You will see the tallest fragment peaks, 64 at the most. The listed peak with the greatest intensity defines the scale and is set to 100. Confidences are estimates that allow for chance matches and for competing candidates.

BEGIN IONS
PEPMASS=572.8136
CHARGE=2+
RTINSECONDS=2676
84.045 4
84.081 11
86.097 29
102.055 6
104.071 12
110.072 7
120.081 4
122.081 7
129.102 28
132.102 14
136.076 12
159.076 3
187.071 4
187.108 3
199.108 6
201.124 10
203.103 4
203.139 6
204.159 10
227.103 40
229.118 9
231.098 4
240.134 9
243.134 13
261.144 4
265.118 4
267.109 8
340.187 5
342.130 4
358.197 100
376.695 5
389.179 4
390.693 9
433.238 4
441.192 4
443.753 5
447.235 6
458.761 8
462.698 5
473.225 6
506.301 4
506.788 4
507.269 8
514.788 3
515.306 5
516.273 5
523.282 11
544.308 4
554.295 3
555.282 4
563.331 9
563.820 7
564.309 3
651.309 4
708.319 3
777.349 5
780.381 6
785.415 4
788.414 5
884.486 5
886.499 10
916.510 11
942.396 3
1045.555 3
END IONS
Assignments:
y1 132.102
y2 261.144
y6 788.414
y7 916.510
y7++ 458.761
y8 1045.555
y8++ 523.282
b2 229.118
b7 884.486
b8++ 507.269
y2-H2O 243.134
b3-NH3 340.187
a2 201.124
precursor-NH3++ 564.309
imm. E-H2O 84.045
imm. K-NH3 84.081
imm. L/I 86.097
imm. E 102.055
Best match: VEKERELEL - secure, 98%
Modified residues: none
Elemental formula: C49H85N13O18
Protein match: Coiled-coil domain-containing protein 69 (CCDC69, A6NI79)
Residues: 78-86

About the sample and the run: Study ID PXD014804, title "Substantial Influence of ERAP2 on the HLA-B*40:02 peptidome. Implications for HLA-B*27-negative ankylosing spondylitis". This sample is of Homo sapiens origin. Sample conditions: strain: HMy2.C1R transfected with HLA-B*40:02; material: B lymphoblastoid cells; extract: HLA class I-bound peptides (W6/32 immunoaffinity, acid elution). Take into account that no protease digestion was applied to these peptides. For these measurements the instrument was Q Exactive and fragmentation was done by HCD.